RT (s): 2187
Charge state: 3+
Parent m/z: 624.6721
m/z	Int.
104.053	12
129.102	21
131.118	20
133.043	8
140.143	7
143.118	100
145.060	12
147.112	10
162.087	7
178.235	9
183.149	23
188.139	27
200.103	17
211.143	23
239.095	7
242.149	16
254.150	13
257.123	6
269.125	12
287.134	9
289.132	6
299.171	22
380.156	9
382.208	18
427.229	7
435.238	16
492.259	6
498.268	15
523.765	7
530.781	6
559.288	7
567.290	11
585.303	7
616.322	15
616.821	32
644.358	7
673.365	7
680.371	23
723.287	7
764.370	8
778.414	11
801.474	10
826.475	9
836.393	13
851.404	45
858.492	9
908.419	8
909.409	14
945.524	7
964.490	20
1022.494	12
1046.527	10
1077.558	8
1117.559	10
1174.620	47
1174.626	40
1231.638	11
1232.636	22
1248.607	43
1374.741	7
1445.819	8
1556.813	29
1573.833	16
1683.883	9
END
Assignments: 147.112: y_1, 435.238: y_3, 764.370: y_6, 851.404: y_7, 964.490: y_8, 1174.626: y_10, 644.358: y_11^2+, 1374.741: y_12, 1573.833: y_14, 299.171: b_2, 427.229: b_3, 498.268: b_4, 585.303: b_5, 129.102: y_1-H2O, 530.781: y_9-NH3^2+, 1556.813: y_14-NH3, 1683.883: y_15-H2O, 567.290: b_5-H2O, 680.371: b_6-H2O, 778.414: b_7-NH3, 143.118: a_1, 183.149: internal LP-CO, 200.103: internal QA, 211.143: internal LP, 257.123: internal QQ, 269.125: internal QAS-H2O, 287.134: internal QAS, 289.132: internal C(+57.02)K, 133.043: imm(C(cam))
Interpretation: (+57.02)-LQQASLPLLSNTNC(+57.02)KK
Confidence: 70%
Neutral mass: 1870.994 Da

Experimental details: enzyme=trypsin. The experiment used HCD for fragmentation.